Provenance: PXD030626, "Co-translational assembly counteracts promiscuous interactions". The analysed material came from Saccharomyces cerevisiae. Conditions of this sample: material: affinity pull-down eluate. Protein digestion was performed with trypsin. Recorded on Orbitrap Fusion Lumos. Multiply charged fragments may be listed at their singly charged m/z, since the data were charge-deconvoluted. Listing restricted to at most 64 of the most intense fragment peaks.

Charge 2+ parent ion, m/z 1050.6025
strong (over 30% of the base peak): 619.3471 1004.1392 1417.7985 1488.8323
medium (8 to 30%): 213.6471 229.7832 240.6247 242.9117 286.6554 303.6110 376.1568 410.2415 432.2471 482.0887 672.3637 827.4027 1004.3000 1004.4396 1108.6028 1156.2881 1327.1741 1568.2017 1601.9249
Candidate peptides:
* IISNAIAPVITVTSTPLFDK (90%)
Calculated monoisotopic mass: 2099.1878 Da | Precursor error: +1.3 ppm | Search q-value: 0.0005 | Source protein: Trafficking protein particle complex III-specific subunit 85 (TRS85, P46944) | Protein positions: 30-49 | Neutral mass: 2099.190 Da | Order taken from the database: I1-A5, P8-I10, T11-T15, P16-K20
Ion assignments: 619.3471 [y5], 1108.6028 [y10], 1417.7985 [y13], 1488.8323 [y14], 1601.9249 [y15], 410.2415 [b4-H2O]